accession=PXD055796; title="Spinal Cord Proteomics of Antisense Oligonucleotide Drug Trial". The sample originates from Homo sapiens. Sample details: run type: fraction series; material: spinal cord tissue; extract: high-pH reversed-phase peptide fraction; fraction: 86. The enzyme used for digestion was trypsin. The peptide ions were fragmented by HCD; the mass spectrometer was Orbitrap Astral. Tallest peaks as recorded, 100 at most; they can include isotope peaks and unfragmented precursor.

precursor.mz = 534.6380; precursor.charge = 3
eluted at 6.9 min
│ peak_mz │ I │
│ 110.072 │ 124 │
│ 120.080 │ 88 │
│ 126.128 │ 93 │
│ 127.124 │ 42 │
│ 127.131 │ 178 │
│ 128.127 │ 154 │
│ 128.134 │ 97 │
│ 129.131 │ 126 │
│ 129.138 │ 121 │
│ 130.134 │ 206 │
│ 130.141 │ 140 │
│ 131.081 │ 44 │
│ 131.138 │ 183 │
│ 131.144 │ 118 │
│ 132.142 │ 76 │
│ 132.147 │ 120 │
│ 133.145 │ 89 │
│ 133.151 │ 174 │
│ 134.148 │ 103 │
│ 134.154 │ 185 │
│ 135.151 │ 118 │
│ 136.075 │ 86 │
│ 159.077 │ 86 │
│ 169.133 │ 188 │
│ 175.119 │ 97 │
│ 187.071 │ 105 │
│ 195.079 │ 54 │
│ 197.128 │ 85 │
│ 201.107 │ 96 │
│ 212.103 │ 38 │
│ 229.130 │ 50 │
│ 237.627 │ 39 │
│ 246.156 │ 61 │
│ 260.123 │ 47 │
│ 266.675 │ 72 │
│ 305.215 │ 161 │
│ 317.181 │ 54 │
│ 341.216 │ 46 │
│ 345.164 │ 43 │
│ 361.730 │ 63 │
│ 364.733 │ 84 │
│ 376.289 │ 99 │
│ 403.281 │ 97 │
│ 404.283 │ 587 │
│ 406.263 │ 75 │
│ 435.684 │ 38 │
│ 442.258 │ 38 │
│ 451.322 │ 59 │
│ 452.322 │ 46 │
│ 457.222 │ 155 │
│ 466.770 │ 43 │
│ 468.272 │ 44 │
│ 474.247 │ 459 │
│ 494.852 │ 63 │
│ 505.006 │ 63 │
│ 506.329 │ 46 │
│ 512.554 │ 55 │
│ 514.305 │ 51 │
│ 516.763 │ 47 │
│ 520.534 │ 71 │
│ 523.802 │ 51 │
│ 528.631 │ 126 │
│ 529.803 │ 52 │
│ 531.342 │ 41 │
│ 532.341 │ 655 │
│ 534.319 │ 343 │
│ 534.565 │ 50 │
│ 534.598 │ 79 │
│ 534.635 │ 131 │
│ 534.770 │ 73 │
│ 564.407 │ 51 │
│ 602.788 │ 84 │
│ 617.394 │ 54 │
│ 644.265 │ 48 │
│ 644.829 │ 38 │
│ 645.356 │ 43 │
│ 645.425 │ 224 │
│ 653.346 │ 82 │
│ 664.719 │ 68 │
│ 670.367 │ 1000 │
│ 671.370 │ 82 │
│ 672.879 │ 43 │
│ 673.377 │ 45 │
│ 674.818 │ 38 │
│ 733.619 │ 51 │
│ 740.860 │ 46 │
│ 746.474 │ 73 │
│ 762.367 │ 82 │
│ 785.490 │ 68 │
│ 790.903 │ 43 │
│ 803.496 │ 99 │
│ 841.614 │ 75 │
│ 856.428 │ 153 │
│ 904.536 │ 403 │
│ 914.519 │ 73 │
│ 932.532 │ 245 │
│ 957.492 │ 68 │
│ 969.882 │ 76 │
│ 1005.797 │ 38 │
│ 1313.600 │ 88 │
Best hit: (tmtpro)-VQLTGEPVPMAR
Chance of being right: 99%
Chemical formula: C64[13C]7H121N17[15N]2O20S; Monoisotopic mass: 1600.8932 Da; Precursor error: -0.6 ppm; Matched intensity: 70%; Bond coverage: 9 of 11; Protein: Poliovirus receptor (PVR, P15151); Location: 154-165; Taxon: Homo sapiens; Observed mass: 1600.892 Da
Assignments: 126.128 reporter ion, 127.124 reporter ion, 127.131 reporter ion, 128.127 reporter ion, 128.134 reporter ion, 129.131 reporter ion, 129.138 reporter ion, 130.134 reporter ion, 130.141 reporter ion, 131.081 int. TG-28, 131.138 reporter ion, 131.144 reporter ion, 132.142 reporter ion, 132.147 reporter ion, 133.145 reporter ion, 133.151 reporter ion, 134.148 reporter ion, 134.154 reporter ion, 135.151 reporter ion, 159.077 int. TG, 169.133 int. PV-28, 175.119 y1, 187.071 int. GE, 197.128 int. PV, 229.130 y2-17, 237.627 y4^2+, 246.156 y2, 305.215 cleaved tag, 376.289 a1, 404.283 b1, 457.222 y4-17, 474.247 y4, 528.631 p-18^3+, 532.341 b2, 534.635 p^3+, 645.425 b3, 653.346 y6-17, 670.367 y6, 671.370 y6 isotope, 746.474 b4, 785.490 b5-18, 803.496 b5, 856.428 y8, 904.536 a6, 914.519 b6-18, 932.532 b6, 957.492 y9